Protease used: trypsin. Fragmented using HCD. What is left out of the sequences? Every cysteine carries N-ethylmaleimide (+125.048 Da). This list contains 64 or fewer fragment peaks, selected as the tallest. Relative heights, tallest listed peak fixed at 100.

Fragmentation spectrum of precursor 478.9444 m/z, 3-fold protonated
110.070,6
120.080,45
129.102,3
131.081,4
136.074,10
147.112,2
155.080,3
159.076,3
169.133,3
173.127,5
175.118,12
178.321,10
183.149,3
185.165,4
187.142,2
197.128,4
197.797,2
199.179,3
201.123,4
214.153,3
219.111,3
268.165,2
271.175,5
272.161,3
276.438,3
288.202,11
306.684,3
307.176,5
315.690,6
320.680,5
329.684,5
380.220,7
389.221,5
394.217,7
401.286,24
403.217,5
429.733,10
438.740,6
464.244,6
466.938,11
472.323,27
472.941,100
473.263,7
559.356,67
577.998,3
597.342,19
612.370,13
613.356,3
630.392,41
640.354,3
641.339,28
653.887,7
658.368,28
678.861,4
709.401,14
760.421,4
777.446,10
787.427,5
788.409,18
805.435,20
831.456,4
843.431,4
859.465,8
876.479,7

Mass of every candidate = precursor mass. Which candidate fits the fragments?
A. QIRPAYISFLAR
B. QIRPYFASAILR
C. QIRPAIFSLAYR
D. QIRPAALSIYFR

Answer: B

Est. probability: 0.99
Peak labels: 175.118 -> y1, 288.202 -> y2, 401.286 -> y3, 472.323 -> y4, 559.356 -> y5, 630.392 -> y6, 597.342 -> y10++, 653.887 -> y11++, 658.368 -> b5, 329.684 -> b5++, 805.435 -> b6, 403.217 -> b6++, 876.479 -> b7, 438.740 -> b7++, 271.175 -> y2-NH3, 640.354 -> b5-H2O, 641.339 -> b5-NH3, 320.680 -> b5-H2O++, 787.427 -> b6-H2O, 788.409 -> b6-NH3, 394.217 -> b6-H2O++, 429.733 -> b7-H2O++, 214.153 -> a2, 472.941 -> parent-H2O+++, 473.263 -> parent-NH3+++, 131.081 -> int(AS-CO), 159.076 -> int(AS), 219.111 -> int(FA), 272.161 -> int(SAI), 120.080 -> imm F, 136.074 -> imm Y